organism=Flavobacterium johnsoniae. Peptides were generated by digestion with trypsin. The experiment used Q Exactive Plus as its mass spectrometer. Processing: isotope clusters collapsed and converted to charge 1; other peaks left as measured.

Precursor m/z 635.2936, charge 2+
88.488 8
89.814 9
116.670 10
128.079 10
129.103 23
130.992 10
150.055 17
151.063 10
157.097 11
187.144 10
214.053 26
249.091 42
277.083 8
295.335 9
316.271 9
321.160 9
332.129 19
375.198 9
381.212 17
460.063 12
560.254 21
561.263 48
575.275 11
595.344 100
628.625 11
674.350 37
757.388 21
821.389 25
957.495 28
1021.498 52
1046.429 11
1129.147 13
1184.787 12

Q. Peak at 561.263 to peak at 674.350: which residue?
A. Observed 113.087, residue mass 113.084, matched to leucine or isoleucine (L/I).

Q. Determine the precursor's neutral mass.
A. Taking the proton mass 1.00728 off the m/z and then multiplying by 2 gives 1268.573 Da.

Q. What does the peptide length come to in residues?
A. A total of 11 residues.

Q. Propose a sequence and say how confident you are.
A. TM[Oxidation]TVM[Oxidation]LGENNK (firm)

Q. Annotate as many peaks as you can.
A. 375.198 -> y(3)+, 561.263 -> y(5)+, 674.350 -> y(6)+, 821.389 -> y(7)+, 1021.498 -> y(9)+, 249.091 -> b(2)+, 129.103 -> y(1)-H2O+, 757.388 -> y(7)-CH4SO+, 957.495 -> y(9)-CH4SO+, 332.129 -> b(3)-H2O+

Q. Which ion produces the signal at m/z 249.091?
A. m/z 249.091 is b(2)+: the first 2 residues (TM), charge 1+.

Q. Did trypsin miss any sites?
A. The peptide contains none.

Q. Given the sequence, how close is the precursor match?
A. Since the calculated m/z is 635.2943, the error works out to -1.1 ppm.